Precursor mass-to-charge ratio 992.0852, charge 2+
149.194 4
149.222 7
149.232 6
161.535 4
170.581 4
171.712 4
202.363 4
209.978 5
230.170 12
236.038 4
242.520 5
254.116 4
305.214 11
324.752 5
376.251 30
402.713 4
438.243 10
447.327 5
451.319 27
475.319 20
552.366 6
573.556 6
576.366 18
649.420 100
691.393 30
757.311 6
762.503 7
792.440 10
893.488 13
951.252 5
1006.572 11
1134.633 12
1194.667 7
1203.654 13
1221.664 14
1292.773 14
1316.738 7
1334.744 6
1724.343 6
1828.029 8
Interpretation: [TMTpro]-AVTN[Deamidated]TTLQSIPTK[TMTpro]
Assignment confidence: confident
Lower-ranked matches: none found
Calculated mass: 1982.1545 Da | Error: +0.7 ppm | Share of listed intensity explained: 75% | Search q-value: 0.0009 | Species: Mus musculus | Neutral mass: 1982.156 Da | Order not shown by the fragments: none
Fragment matches: 305.214 cleaved tag, 376.251 b1, 447.327 a2, 451.319 y1, 475.319 b2, 552.366 y2, 576.366 b3, 649.420 y3, 691.393 b4, 762.503 y4, 792.440 b5, 893.488 b6, 1006.572 b7, 1134.633 b8, 1203.654 b9-H2O, 1221.664 b9, 1292.773 y9, 1316.738 b10-H2O, 1334.744 b10

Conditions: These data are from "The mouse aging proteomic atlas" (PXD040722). Sample organism: Mus musculus. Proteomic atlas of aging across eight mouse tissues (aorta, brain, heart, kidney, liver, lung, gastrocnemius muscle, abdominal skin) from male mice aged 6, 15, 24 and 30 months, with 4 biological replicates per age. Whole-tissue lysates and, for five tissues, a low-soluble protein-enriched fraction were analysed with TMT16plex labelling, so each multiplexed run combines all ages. Experimental condition: strain: C57BL/6J; genotype: wild type; mixed in run: ages 6, 15, 24 and 30 months. Proteolysis: trypsin. Mass spectrometer used: Orbitrap Fusion Lumos.